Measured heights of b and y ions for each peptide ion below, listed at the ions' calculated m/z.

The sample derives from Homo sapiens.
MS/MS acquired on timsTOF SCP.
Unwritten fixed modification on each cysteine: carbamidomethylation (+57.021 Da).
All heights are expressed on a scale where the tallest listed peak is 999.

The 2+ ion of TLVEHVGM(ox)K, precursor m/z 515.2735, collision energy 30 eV
294.148 [999] [y2]
314.207 [409] [b3]
351.170 [516] [y3]
443.250 [452] [b4]
450.238 [595] [y4]
580.309 [664] [b5]
587.297 [388] [y5]
679.377 [430] [b6]
716.340 [414] [y6]
815.408 [436] [y7]

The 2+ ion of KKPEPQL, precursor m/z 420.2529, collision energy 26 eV
260.160 [456] [y2]
354.250 [414] [b3]
357.213 [999] [y3]
483.293 [859] [b4]
580.345 [330] [b5]
583.309 [406] [y5]
708.404 [353] [b6]
711.404 [239] [y6]

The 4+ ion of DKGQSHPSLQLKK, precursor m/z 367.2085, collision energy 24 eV
388.292 [500] [y3]
407.263 [870] [y7²⁺]
475.793 [999] [y8²⁺]
516.241 [677] [b5]
516.350 [556] [y4]
629.434 [346] [y5]
653.300 [790] [b6]
716.466 [411] [y6]
813.519 [604] [y7]